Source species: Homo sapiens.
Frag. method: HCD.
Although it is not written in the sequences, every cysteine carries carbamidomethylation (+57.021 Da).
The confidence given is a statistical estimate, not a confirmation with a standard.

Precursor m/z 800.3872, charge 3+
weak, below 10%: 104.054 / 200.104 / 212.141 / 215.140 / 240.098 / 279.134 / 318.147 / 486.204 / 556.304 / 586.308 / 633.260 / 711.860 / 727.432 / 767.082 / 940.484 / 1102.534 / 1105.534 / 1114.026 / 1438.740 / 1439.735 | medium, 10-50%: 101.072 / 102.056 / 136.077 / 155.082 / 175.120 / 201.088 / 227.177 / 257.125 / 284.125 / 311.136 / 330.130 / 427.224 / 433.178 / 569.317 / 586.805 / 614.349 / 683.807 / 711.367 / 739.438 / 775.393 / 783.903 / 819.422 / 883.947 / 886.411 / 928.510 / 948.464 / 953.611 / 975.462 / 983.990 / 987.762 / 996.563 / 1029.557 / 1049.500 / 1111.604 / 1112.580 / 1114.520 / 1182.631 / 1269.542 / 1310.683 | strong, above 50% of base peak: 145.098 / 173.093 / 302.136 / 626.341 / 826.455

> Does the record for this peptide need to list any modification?
No.

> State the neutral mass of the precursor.
It comes to 2398.140 Da, via (m/z − 1.00728) × 3.

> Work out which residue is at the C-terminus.
Residue: arginine (R).

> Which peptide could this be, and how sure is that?
TAEMAEEAQQQADGLSLGGSHLR [0.99]

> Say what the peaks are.
101.07  imm Q
102.06  imm E
104.05  imm M
145.10  a2
155.08  b2-18
173.09  b2
175.12  y1
200.10  int(AQ)
201.09  int(AE)
257.13  int(QQ)
284.13  b3-18
302.14  b3
330.13  int(AEE)
433.18  b4
486.20  b5-18
556.30  y11^2
569.32  y5
626.34  y6
633.26  b6
711.37  y14-17^2
775.39  y15-17^2
783.90  y15^2
819.42  y16^2
826.46  y8
883.95  y17^2
948.46  y18^2
975.46  y19-17^2
983.99  y19^2
996.56  y10
1049.50  y20^2
1105.53  y21-17^2
1111.60  y11
1114.03  y21^2
1114.52  y21^2+i
1182.63  y12
1310.68  y13
1438.74  y14
1439.74  y14+i

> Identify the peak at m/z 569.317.
The ion y5 gives the peak at m/z 569.317; it corresponds to the last 5 residues (GSHLR), charge 1+.

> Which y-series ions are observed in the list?
y1, y5, y6, y8, y10, y11, y12, y13, y14, y15, y16, y17, y18, y19, y20 and y21.